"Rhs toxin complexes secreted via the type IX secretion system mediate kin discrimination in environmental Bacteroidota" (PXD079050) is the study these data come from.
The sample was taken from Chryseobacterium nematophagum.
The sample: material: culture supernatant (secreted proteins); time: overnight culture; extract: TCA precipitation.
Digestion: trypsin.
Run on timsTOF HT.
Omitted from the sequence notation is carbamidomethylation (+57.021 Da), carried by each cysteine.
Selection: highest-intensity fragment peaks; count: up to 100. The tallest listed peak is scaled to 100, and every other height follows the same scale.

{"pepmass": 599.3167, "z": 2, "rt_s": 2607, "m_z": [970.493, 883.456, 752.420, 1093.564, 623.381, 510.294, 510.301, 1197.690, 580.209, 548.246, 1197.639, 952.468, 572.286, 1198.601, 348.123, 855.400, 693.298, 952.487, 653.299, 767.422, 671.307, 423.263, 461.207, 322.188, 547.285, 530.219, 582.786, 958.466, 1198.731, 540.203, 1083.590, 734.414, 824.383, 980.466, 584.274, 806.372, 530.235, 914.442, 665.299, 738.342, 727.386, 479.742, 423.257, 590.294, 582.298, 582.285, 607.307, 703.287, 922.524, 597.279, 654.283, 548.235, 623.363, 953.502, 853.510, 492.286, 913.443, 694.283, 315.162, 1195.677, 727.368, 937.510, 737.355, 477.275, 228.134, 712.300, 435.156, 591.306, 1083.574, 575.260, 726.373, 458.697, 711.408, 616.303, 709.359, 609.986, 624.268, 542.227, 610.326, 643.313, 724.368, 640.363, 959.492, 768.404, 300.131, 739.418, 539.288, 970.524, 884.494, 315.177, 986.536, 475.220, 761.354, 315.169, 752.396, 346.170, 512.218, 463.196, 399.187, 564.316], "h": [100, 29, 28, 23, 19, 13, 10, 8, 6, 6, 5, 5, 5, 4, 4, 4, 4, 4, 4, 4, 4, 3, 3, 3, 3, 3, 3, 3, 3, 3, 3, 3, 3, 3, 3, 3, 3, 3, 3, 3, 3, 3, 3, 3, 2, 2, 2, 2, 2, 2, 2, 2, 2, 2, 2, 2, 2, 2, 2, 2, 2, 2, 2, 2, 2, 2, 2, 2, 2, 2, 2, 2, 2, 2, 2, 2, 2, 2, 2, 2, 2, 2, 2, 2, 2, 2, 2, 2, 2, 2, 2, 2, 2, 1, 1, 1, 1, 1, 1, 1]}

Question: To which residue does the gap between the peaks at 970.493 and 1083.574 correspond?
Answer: Between the peaks lies a gap of 113.081, matching leucine or isoleucine (L/I), for which the residue mass is 113.084.

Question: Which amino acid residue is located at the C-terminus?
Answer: Residue: lysine (K).

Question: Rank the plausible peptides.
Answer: NLSMELSYLK
Assignment confidence: 99%

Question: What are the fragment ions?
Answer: b2 = 228.13 | b3 = 315.17 | SME internal = 348.12 | y3 = 423.26 | LSME internal = 461.21 | LSYL internal = 477.28 | y4-H2O = 492.29 | y4 = 510.29 | b5 = 575.26 | y5 = 623.38 | b6-NH3 = 671.31 | y6-H2O = 734.41 | y6 = 752.42 | y7 = 883.46 | y8-H2O = 952.49 | y8 = 970.49 | y9 = 1083.57